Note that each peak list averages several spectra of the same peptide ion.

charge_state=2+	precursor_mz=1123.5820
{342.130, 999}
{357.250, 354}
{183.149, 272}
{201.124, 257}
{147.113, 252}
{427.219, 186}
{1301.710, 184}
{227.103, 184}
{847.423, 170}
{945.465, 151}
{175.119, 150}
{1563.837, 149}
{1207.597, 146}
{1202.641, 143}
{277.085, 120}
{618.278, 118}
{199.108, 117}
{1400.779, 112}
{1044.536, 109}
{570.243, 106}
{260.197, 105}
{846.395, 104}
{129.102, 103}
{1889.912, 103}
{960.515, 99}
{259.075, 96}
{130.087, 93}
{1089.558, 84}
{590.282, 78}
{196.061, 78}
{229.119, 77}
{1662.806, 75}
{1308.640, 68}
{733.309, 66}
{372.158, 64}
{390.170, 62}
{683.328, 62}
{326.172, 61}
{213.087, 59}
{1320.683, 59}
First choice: DLPEDIYVVIEIPANADPIK plus a sodium ion in place of a proton (+21.982 Da), site not determined [99%]
Ion assignments:
ion	m/z
y1-H2O	129.102
y1-NH3	130.087
y1	147.113
internal PE-CO	199.108
a2	201.124
internal PE	227.103
b2	229.119
y2	260.197
b3	326.172
internal PED	342.130
y3	357.250
b5	570.243
internal PEDIY	618.278
b6	683.328
b7	846.395
y8	847.423
b8	945.465
y9	960.515
b9	1044.536
y10	1089.558
y11	1202.641
y12	1301.710
y13	1400.779
y14	1563.837
b17	1889.912

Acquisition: In terms of species, the sample is from Escherichia coli. Fragmentation | HCD.